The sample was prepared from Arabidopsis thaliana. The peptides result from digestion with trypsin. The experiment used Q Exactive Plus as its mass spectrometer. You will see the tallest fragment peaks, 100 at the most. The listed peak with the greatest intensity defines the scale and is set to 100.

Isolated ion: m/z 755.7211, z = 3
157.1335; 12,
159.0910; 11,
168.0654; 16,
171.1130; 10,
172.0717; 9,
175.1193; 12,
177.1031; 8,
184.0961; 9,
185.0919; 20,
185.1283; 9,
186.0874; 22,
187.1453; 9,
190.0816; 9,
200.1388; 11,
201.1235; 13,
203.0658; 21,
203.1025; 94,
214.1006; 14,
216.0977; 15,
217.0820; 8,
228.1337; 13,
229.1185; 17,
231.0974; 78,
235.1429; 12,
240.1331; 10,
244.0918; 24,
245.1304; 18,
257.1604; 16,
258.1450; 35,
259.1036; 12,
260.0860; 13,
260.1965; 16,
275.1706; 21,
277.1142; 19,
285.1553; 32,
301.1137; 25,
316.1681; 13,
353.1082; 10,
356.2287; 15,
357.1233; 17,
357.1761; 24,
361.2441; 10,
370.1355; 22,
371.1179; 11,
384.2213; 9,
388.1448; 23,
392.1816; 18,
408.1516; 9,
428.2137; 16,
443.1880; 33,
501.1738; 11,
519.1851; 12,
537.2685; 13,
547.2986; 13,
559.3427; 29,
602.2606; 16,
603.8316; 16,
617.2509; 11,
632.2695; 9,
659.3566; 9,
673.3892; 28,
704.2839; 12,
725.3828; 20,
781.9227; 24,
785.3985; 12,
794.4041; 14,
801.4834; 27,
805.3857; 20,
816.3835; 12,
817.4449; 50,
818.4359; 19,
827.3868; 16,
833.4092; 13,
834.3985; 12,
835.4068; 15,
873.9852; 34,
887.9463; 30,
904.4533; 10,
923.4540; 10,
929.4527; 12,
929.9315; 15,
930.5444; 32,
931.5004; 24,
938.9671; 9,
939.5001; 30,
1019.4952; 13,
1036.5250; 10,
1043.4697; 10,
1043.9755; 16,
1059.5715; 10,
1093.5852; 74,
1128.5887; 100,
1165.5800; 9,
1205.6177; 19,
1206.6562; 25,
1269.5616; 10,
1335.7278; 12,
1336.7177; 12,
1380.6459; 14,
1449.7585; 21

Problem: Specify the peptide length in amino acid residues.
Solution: Residues: 20.

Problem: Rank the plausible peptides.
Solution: SN(+0.98)GQMLAINEIYEKNPTTIK (very strong, 98%)

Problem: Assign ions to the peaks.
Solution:
203.0658 b2
260.0860 b3
260.1965 y2
301.1137 int N(+0.98)GQ
316.1681 int MLA
357.1761 int INE
361.2441 y3
370.1355 b4-H2O
371.1179 b4-NH3
388.1448 b4
428.2137 int AINE
501.1738 b5-H2O
519.1851 b5
547.2986 y9^2
559.3427 y5
603.8316 y10^2
632.2695 b6
659.3566 y11-H2O^2
673.3892 y6
725.3828 y12^2
781.9227 y13^2
801.4834 y7
816.3835 b8
817.4449 y14^2
873.9852 y15^2
939.5001 y16^2
1093.5852 y9
1206.6562 y10
1335.7278 y11
1449.7585 y12

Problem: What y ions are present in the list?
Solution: y2, y3, y5, y6, y7, y9, y10, y11, y12, y13, y14, y15 and y16.

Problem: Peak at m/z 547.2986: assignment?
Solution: m/z 547.2986 represents y9^2, namely the last 9 residues (YEKNPTTIK), charge 2+.

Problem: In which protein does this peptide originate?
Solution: Large ribosomal subunit protein eL20y (RPL18AB, P51418), residues 56 to 75 (other genes whose proteins hold it: 2).

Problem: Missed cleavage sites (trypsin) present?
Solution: 1, C-terminal to K14.